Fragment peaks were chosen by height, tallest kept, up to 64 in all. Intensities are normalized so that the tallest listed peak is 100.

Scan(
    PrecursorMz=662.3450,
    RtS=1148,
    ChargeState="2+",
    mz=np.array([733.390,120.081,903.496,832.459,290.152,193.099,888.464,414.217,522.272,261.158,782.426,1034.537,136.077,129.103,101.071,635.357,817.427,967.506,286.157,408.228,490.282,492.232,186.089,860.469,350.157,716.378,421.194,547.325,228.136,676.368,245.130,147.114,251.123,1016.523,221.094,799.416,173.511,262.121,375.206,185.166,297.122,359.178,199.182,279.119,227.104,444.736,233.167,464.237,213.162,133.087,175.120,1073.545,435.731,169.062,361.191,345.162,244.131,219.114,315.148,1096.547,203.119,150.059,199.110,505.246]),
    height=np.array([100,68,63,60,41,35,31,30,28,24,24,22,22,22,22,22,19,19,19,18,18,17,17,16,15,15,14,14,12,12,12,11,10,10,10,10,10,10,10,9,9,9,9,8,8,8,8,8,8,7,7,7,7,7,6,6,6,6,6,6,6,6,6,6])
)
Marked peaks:
- 175.120: y1+
- 547.325: y5+
- 676.368: y6+
- 733.390: y7+
- 832.459: y8+
- 903.496: y9+
- 1034.537: y10+
- 290.152: b3+
- 421.194: b4+
- 492.232: b5+
- 1016.523: y10-H2O+
- 464.237: a5+
- 228.136: internal-AVG
- 350.157: internal-AFM
- 359.178: internal-MAVG
- 120.081: F immonium
Possible identities:
1. AAFMAVGETALSR [0.99]
PTMs: none
Calculated mass: 1322.6653 Da
Precursor mass error: +7.7 ppm
Intensity explained: 43%
Bond coverage: 7 of 12
From protein: Sideroflexin FSF1 (FSF1, Q12029)
Residues: 226-238
Species: Saccharomyces cerevisiae
Neutral mass: 1322.675 Da
Order not shown by the fragments: A1-F3, T9-S12

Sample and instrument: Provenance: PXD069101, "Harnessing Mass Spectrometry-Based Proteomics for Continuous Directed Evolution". Taxon: Saccharomyces cerevisiae. Conditions of this sample: method: nano C18 LC, Orbitrap Fusion DDA, label-free. Protein digestion was performed with trypsin. The spectra were recorded with HCD fragmentation.